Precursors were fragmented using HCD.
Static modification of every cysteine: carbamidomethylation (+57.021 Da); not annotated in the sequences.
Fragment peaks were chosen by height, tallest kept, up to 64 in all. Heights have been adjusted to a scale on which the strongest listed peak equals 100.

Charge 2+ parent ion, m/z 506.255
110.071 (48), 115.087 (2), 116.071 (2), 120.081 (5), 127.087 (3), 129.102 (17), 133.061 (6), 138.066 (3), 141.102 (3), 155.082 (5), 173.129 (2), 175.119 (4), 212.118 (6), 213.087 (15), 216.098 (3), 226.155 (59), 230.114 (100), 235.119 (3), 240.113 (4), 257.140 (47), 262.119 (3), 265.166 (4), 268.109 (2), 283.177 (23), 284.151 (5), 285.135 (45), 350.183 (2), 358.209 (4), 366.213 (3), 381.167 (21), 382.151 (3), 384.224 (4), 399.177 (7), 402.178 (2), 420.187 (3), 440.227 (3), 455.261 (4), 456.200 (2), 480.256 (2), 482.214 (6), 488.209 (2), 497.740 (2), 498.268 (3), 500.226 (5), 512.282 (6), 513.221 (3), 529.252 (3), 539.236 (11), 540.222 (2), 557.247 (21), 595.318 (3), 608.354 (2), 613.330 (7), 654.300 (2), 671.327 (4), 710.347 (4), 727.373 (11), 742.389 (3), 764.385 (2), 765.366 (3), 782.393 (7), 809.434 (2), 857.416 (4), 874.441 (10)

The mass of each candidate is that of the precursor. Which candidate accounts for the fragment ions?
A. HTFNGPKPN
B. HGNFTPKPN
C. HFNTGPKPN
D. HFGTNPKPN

Best fit: C

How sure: 99%
Fragment annotation: y2 = 230.11, internal PK = 226.16, immonium H = 110.07, a2 = 257.14, b2 = 285.14, internal GPK = 283.18, b5 = 557.25, b3-H2O = 381.17, y2-NH3 = 213.09, y7 = 727.37, b5-H2O = 539.24, y8 = 874.44, y6 = 613.33, b7 = 782.39, b3 = 399.18, y1 = 133.06, y5 = 512.28, b4-H2O = 482.21, immonium F = 120.08, internal GP = 155.08, b4 = 500.23, y8-NH3 = 857.42, internal TGPK = 384.22, y4 = 455.26, y7-NH3 = 710.35, y3 = 358.21, a5 = 529.25, internal GP-CO = 127.09, b3-NH3 = 382.15, internal FN = 262.12, b8++ = 440.23, b7-NH3 = 765.37, internal NT = 216.10, y6-H2O = 595.32, internal FNTG = 420.19, b5-NH3 = 540.22, b6 = 654.30, b7-H2O = 764.39, p-NH3++ = 497.74